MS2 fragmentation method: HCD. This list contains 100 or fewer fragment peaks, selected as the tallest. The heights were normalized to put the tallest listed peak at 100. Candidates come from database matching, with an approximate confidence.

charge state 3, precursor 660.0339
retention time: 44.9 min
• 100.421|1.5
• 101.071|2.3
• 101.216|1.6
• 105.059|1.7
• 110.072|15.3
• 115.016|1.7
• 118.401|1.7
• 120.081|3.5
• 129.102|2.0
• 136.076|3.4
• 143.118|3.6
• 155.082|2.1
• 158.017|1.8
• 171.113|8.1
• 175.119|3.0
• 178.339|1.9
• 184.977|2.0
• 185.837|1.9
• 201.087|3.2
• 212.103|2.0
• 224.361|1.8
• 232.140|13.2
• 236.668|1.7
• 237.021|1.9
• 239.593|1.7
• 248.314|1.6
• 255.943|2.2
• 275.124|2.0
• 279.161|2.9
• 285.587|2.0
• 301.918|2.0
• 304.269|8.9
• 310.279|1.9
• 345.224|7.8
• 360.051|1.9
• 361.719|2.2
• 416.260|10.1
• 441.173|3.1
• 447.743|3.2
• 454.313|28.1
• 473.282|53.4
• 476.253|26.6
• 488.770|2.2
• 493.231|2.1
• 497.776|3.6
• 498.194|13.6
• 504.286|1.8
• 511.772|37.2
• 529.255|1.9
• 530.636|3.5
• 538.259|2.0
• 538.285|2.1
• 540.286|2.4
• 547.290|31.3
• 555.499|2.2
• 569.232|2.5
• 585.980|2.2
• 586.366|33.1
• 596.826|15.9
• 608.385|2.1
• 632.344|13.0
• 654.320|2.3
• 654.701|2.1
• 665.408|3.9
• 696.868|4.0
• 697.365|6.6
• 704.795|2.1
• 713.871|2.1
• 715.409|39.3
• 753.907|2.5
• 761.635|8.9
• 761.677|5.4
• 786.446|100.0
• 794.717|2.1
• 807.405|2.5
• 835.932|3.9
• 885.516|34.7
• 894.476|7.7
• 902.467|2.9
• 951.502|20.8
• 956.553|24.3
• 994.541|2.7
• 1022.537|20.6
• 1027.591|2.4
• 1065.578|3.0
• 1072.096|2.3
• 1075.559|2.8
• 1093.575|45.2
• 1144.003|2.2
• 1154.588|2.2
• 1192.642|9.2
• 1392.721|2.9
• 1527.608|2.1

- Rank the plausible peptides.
  1) RLALPGGGGDGAAVAEIGALGR (confident)

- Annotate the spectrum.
  143.118 is internal AV-CO | 155.082 is internal PG | 171.113 is internal AV | 175.119 is y_1+ | 201.087 is internal AE | 212.103 is internal PGG | 232.140 is y_2+ | 345.224 is y_3+ | 361.719 is b_8++ | 416.260 is y_4+ | 441.173 is internal PGGGGD | 447.743 is b_10++ | 454.313 is b_4+ | 473.282 is y_5+ | 476.253 is b_11++ | 511.772 is b_12++ | 538.285 is b_13-H2O++ | 547.290 is b_13++ | 586.366 is y_6+ | 596.826 is b_14++ | 608.385 is b_6+ | 632.344 is b_15++ | 665.408 is b_7+ | 696.868 is b_16++ | 697.365 is b_16++ isotope | 715.409 is y_7+ | 786.446 is y_8+ | 885.516 is y_9+ | 894.476 is b_10+ | 951.502 is b_11+ | 956.553 is y_10+ | 994.541 is a_12+ | 1022.537 is b_12+ | 1027.591 is y_11+ | 1065.578 is a_13+ | 1075.559 is b_13-H2O+ | 1093.575 is b_13+ | 1192.642 is b_14+ | 1392.721 is b_16+

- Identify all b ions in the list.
  b4, b6, b7, b8, b10, b11, b12, b13, b14, b15 and b16.